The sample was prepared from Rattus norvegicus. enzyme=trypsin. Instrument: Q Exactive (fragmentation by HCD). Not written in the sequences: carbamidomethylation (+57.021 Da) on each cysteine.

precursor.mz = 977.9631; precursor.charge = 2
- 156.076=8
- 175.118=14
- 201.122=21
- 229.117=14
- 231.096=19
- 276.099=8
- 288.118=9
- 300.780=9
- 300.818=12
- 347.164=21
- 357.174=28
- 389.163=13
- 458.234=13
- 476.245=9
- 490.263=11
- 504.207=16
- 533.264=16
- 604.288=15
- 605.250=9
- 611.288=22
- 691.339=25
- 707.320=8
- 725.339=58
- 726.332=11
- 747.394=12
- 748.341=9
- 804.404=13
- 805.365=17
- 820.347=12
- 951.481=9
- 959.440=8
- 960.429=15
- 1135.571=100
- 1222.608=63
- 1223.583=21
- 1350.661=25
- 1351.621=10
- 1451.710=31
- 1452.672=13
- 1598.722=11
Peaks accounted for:
175.118,y1
201.122,a2
229.117,b2
276.099,internal QM[Oxidation]
347.164,y3
357.174,b3
476.245,y9^2
504.207,b4
533.264,y5
605.250,b5
691.339,y7
804.404,y8
820.347,b7
951.481,y9
1135.571,y11
1222.608,y12
1350.661,y13
1351.621,b12
1451.710,y14
1598.722,y15
Assignment: DIQM[Oxidation]TQSPSFLSASVGDR
How sure: 99%
Modified residues: oxidation on M4 | Calculated monoisotopic mass: 1953.9102 Da | Mass error: +0.7 ppm | Intensity explained: 60% | Bonds covered: 13 of 17 | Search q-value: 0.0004 | Neutral mass: 1953.912 Da | Specificity: one end was not made by the enzyme | Order not fixed by the main ion series: D1-I2, P8-S9, S14-V15, G16-D17